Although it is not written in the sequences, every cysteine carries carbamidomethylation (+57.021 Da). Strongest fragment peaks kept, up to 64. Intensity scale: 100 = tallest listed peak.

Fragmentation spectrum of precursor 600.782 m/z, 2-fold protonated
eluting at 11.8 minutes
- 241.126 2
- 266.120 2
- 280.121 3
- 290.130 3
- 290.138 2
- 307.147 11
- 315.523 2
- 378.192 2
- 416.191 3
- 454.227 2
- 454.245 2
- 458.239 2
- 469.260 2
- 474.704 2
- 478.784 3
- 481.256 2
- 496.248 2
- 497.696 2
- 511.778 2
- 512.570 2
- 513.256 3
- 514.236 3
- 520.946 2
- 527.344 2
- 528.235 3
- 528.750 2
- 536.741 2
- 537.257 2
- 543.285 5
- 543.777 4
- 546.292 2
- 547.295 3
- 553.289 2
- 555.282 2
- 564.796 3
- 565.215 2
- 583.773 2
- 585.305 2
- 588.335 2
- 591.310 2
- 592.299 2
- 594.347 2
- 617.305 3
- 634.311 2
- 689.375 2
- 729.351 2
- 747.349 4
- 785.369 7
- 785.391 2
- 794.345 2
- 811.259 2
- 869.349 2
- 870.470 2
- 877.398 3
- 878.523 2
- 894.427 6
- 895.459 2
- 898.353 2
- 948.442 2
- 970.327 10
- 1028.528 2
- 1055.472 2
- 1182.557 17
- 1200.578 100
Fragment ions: 307.147 is y2 +CK, 785.369 is y6, 1028.528 is y8 +SR, 416.191 is b4, 747.349 is b7 +PPH, 894.427 is b8 +F, 729.351 is b7-18, 877.398 is b8-17
First choice: N(deam)GSRPPHFCK 0.35
Neutral mass: 1199.549 Da

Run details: Source species: Arabidopsis thaliana. The sample: material: seedlings; time: 10 days; extract: anti-GFP immunoprecipitation. Digested with trypsin. MS2 spectra: CID, acquired on timsTOF Pro.